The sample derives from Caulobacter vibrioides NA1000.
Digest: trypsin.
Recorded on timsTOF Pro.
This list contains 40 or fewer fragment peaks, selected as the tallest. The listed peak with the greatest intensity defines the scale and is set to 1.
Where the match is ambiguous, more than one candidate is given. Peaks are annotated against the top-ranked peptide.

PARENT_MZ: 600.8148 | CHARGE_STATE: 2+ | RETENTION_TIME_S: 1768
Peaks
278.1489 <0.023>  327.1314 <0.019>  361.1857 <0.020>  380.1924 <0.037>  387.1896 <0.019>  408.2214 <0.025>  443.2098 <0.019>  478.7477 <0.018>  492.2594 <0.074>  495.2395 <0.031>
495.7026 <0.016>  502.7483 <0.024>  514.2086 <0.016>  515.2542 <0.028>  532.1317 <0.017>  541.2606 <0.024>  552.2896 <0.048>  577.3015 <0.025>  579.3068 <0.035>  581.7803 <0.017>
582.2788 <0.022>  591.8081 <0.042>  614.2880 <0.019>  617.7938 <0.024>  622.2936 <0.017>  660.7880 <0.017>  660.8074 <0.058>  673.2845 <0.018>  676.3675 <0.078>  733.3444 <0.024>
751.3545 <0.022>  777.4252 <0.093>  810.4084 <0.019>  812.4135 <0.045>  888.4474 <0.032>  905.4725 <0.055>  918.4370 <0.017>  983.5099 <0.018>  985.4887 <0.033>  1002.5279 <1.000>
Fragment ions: 1002.5279 = y9 | 777.4252 = y7 | 676.3675 = y6 | 905.4725 = y8 | 552.2896 = y10^2 | 591.8081 = parent-H2O^2 | 985.4887 = y9-NH3 | 888.4474 = y8-NH3 | 577.3015 = y5 | 541.2606 = int(PQTVD) | 278.1489 = y2 | 387.1896 = int(TVDA) | 810.4084 = b8
Candidate: PTPQTVDALMK
Match probability: 0.99
Alternative assignments: none close
Backbone bonds with an ion: 8 of 10
Source protein: Small ribosomal subunit protein uS10 (rpsJ, B8H4D3)
Location: 79-89
Neutral mass: 1199.615 Da